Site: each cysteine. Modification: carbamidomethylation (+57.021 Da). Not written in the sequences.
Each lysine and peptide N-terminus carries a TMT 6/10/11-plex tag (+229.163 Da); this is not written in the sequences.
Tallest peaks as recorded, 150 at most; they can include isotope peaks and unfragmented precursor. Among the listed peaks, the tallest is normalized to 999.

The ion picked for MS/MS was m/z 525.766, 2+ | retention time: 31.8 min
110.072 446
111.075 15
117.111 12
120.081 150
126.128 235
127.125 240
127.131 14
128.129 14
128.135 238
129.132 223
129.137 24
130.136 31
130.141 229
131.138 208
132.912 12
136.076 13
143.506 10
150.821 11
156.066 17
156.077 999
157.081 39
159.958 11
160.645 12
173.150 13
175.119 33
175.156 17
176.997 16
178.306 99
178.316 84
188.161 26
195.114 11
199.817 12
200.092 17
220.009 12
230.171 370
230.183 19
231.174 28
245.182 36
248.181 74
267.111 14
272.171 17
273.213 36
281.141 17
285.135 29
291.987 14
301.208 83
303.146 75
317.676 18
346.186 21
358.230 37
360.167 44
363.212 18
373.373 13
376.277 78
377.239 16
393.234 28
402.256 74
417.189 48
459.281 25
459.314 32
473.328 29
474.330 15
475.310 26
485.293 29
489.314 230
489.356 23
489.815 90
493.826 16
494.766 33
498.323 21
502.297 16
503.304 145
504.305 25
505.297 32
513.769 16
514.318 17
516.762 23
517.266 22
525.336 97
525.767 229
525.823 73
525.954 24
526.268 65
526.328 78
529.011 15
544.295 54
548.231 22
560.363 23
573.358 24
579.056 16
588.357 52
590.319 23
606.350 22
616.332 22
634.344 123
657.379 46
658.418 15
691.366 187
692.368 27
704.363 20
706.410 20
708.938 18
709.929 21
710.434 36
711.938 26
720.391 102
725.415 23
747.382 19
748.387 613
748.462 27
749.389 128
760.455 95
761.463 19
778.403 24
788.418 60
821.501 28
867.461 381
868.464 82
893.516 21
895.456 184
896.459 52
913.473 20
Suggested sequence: ATTMGGFH - firm, 99%
Modified residues: only the fixed ones; Formula: C43[13C]4H72N11[15N]O13S; Monoisotopic mass: 1049.5167 Da; Matched intensity: 72%; Backbone bonds with an ion: 7 of 7; Measured neutral mass: 1049.517 Da
Marked peaks:
m/z 110.072: imm. H
m/z 111.075: imm. H 13C
m/z 120.081: imm. F
m/z 126.128: tag reporter
m/z 127.125: tag reporter
m/z 127.131: tag reporter
m/z 128.129: tag reporter
m/z 128.135: tag reporter
m/z 129.132: tag reporter
m/z 129.137: tag reporter
m/z 130.136: tag reporter
m/z 130.141: tag reporter
m/z 131.138: tag reporter
m/z 156.077: y1
m/z 157.081: y1 13C
m/z 230.171: whole tag
m/z 231.174: whole tag 13C
m/z 273.213: a1
m/z 285.135: y2-18
m/z 301.208: b1
m/z 303.146: y2
m/z 360.167: y3
m/z 402.256: b2
m/z 417.189: y4
m/z 475.310: a3
m/z 485.293: b3-18
m/z 503.304: b3
m/z 504.305: b3 13C
m/z 516.762: precursor-18^2
m/z 517.266: precursor-18^2 13C
m/z 525.767: precursor^2
m/z 526.268: precursor^2 13C
m/z 548.231: y5
m/z 606.350: a4
m/z 616.332: b4-18
m/z 634.344: b4
m/z 691.366: b5
m/z 692.368: b5 13C
m/z 720.391: a6
m/z 748.387: b6
m/z 749.389: b6 13C
m/z 867.461: a7
m/z 868.464: a7 13C
m/z 895.456: b7
m/z 896.459: b7 13C

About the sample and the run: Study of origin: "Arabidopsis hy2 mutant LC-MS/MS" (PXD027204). Sampled organism(s): Arabidopsis thaliana. Experimental condition: strain: Col-4; material: seedlings; genotype: wild type; medium: half-strength Murashige and Skoog, 1% sucrose, agar; fraction: 5. Digestion of the proteins employed trypsin. Which instrument and fragmentation? Orbitrap Fusion Lumos and HCD.